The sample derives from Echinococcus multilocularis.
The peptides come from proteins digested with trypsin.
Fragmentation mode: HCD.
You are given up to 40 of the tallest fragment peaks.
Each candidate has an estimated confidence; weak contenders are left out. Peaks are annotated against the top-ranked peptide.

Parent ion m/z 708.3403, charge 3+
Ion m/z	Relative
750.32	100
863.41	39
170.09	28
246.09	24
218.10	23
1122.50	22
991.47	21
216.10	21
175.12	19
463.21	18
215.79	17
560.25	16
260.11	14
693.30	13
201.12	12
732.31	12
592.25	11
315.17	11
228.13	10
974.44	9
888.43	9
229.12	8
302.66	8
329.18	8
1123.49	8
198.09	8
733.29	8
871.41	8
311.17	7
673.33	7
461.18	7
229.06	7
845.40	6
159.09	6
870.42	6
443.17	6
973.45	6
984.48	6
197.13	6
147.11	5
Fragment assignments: y1 175.12 | internal SQ-H2O 198.09 | internal SQ 216.10 | a2 218.10 | internal QV 228.13 | b2-NH3 229.06 | b2 246.09 | internal MQ 260.11 | internal INT-H2O 311.17 | internal SQV 315.17 | internal INT 329.18 | b4-H2O 443.17 | b4 461.18 | y3 463.21 | b5 560.25 | y4 592.25 | b6 673.33 | y5 693.30 | y6-H2O 732.31 | y6-NH3 733.29 | y6 750.32 | y7-H2O 845.40 | y7 863.41 | b8-H2O 870.42 | b8-NH3 871.41 | b8 888.43 | y8-H2O 973.45 | y8-NH3 974.44 | b9-NH3 984.48 | y8 991.47 | y9 1122.50
Leading candidate: NMSQVINTLMQLGTEC(+57.02)QR (confidence 0.99)
Elemental formula: C85H147N27O30S3 | Monoisotopic mass: 2121.9969 Da | Error: +1.0 ppm | Share of listed intensity explained: 83% | Bond coverage: 13 of 17 | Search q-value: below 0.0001 | Organism: Echinococcus multilocularis